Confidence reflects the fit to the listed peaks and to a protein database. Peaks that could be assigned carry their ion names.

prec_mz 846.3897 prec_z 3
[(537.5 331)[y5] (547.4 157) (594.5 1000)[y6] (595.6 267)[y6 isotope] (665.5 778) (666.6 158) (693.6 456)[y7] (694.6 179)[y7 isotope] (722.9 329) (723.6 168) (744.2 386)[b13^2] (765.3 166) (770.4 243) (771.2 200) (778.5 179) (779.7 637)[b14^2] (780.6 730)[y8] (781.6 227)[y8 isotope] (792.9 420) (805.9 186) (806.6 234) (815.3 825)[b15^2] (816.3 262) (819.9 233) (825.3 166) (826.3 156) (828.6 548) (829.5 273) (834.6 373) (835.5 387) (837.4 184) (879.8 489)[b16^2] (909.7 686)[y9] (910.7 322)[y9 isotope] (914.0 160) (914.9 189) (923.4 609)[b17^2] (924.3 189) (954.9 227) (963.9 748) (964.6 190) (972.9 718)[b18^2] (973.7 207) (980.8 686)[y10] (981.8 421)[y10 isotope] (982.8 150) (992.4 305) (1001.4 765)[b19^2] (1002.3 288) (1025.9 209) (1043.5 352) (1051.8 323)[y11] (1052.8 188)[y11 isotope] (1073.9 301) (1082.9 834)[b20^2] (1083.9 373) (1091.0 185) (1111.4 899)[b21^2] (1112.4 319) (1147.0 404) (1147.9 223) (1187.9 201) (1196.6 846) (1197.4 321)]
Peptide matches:
#1 GRDDEWSPEDLDAAAESVGYGAVK (good, 90%)
Mods: none
Elemental formula: C108H161N29O42
Calculated mass: 2536.1354 Da
Mass error: +4.7 ppm
Share of listed intensity explained: 50%
Backbone bonds with an ion: 9 of 23
Measured neutral mass: 2536.147 Da
Stretches of unproven order: G1-A13, A22-K24

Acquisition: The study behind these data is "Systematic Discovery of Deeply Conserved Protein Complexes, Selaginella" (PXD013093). The sample derives from Selaginella moellendorffii. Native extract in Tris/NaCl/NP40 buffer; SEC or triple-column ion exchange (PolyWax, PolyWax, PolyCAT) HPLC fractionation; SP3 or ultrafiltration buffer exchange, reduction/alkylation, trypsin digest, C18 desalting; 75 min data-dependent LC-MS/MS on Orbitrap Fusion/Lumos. Sample details: run type: fraction series; material: green tissue; extract: native protein extract, size exclusion chromatography; fraction: SEC fraction 20. Proteolytic enzyme: trypsin. Measurements were performed with Orbitrap Fusion Lumos as the instrument. Fragment m/z values are accurate only to about 0.5.